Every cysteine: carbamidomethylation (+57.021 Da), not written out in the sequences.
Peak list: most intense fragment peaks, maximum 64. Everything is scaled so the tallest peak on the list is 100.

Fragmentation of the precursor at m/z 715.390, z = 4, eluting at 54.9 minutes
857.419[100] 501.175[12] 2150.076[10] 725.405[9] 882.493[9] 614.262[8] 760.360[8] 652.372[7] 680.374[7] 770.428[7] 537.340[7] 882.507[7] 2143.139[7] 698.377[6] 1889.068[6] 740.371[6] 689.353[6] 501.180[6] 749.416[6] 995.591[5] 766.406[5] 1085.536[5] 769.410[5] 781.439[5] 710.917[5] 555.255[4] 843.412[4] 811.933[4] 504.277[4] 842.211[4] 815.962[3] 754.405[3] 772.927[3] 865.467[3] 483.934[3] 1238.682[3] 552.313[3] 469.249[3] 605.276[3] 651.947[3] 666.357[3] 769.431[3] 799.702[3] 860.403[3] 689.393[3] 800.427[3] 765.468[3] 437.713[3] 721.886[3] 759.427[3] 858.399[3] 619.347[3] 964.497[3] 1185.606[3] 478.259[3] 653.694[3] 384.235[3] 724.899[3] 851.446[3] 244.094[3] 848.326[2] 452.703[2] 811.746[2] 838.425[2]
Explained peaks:
internal NE: 244.094
internal PCNE: 501.175
internal PNLLV: 537.340
internal PCNEL: 614.262
b(11)^2: 619.347
b(6)-H2O: 680.374
b(6): 698.377
b(13)^2: 724.899
y(13)-NH3^2: 754.405
y(6): 760.360
b(7): 769.410
b(14)-NH3^2: 772.927
b(14)^2: 781.439
y(7): 857.419
b(8)-NH3: 865.467
b(8): 882.507
b(9): 995.591
y(9): 1085.536
b(17): 1889.068
y(19)-H2O: 2143.139
Likeliest peptide: IKNLNDALIQNPNLLVDIPCNELPK [probable]
Mods: only the fixed ones; Explained intensity: 54%; Bonds covered: 11 of 24; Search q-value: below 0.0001; Protein: Uncharacterized protein (D1632_12735, A0A3M7L8Y0); Protein positions: 359-383; Protein's organism: Chryseobacterium nematophagum

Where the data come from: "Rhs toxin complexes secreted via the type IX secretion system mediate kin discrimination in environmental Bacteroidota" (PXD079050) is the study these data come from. Origin (species): Chryseobacterium nematophagum. Sample details: material: culture supernatant (secreted proteins); genotype: wild type; time: overnight culture; extract: TCA precipitation. The protease used was trypsin. Data acquired on timsTOF HT.